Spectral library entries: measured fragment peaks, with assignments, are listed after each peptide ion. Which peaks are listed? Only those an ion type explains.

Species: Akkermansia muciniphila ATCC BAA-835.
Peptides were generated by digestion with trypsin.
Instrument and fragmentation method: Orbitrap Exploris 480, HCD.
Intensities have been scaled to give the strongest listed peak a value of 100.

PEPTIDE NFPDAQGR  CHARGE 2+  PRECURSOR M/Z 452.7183
120.081 25 F immonium
158.091 3 y1-17
175.119 25 y1
185.092 2 internal PD-28
213.087 4 internal PD
232.140 2 y2
234.124 53 a2
262.117 4 b2
322.161 32 y6(2+)
360.199 3 y3
395.696 2 y7(2+)
431.236 30 y4
546.263 24 y5
626.285 4 y6-17
643.315 100 y6
Estimated confidence: 99%

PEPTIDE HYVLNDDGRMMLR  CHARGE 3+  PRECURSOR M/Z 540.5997
110.071 90 H immonium
136.075 17 Y immonium
175.119 21 y1
273.135 40 a2
301.129 32 b2
382.207 59 y6(2+)
439.720 29 y7(2+)
610.798 28 y10(2+)
660.332 99 y11(2+)
741.864 100 y12(2+)
Estimated confidence: 99%